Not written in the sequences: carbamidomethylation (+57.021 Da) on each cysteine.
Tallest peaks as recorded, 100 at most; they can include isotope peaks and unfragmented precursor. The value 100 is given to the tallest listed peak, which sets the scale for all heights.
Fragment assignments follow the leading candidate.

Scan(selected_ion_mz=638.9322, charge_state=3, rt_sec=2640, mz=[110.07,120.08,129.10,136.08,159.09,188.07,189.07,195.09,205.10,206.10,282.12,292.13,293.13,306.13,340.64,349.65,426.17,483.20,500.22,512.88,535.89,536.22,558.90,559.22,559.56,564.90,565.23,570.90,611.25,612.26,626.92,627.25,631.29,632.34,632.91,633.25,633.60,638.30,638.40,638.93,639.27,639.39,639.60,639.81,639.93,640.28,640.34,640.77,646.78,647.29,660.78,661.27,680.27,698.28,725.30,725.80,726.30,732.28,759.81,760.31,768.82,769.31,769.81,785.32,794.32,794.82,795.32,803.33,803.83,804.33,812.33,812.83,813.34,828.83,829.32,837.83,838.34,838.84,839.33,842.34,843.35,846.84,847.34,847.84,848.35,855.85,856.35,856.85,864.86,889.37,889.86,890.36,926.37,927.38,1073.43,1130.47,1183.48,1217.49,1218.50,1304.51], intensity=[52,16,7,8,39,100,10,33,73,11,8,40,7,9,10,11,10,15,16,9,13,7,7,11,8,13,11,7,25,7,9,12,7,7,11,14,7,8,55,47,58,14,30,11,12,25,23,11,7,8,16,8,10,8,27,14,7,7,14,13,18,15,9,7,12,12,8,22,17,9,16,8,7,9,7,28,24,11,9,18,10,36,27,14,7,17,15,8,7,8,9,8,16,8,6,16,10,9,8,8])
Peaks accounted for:
m/z 110.07: Imm-H
m/z 120.08: Imm-F
m/z 159.09: Imm-W
m/z 195.09: b2
m/z 205.10: y1
m/z 206.10: y1 13C
m/z 282.12: b3
m/z 292.13: y2
m/z 293.13: y2 13C
m/z 306.13: b7^2
m/z 340.64: b8-18^2
m/z 349.65: b8^2
m/z 426.17: b5
m/z 483.20: b6
m/z 611.25: b7
m/z 612.26: b7 13C
m/z 632.91: prec-18^3
m/z 633.25: prec-18^3 13C
m/z 638.93: prec^3
m/z 639.27: prec^3 13C
m/z 639.60: prec^3 13C2
m/z 639.93: prec^3 13C3
m/z 660.78: b14^2
m/z 661.27: b14^2 13C
m/z 680.27: b8-18
m/z 698.28: b8
m/z 725.30: b15^2
m/z 725.80: b15^2 13C
m/z 726.30: b15^2 13C2
m/z 759.81: b16-18^2
m/z 760.31: b16-18^2 13C
m/z 768.82: b16^2
m/z 769.31: b16^2 13C
m/z 769.81: b16^2 13C2
m/z 785.32: b9
m/z 803.33: b17-18^2
m/z 803.83: b17-18^2 13C
m/z 804.33: b17-18^2 13C2
m/z 812.33: b17^2
m/z 812.83: b17^2 13C
m/z 842.34: b10
m/z 843.35: b10 13C
m/z 846.84: b18-18^2
m/z 847.34: b18-18^2 13C
m/z 847.84: b18-18^2 13C2
m/z 848.35: b18-18^2 13C3
m/z 855.85: b18^2
m/z 856.35: b18^2 13C
m/z 856.85: b18^2 13C2
m/z 889.37: y18^2
m/z 926.37: y8
m/z 1073.43: y9
m/z 1130.47: y10
m/z 1183.48: b13
m/z 1217.49: y11
m/z 1218.50: y11 13C
m/z 1304.51: y12
Sequence: HGSGSGQSSGFGHHESSSW
Match probability: 99%
Modifications: none; Calculated mass: 1913.7677 Da; Precursor mass error: +3.7 ppm; Intensity explained: 63%; Cleavages seen: 16 of 18; Protein's organism: Homo sapiens; Order not shown by the fragments: G4-S5, G12-H13

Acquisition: Material from Homo sapiens was analysed. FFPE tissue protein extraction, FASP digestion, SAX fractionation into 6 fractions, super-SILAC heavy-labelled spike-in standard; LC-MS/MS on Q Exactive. Experimental condition: material: prostate tissue, FFPE radical prostatectomy; extract: whole cell protein extract, FASP digest; method: super-SILAC spike-in, SAX fractionation, Q Exactive. Fragmentation | HCD.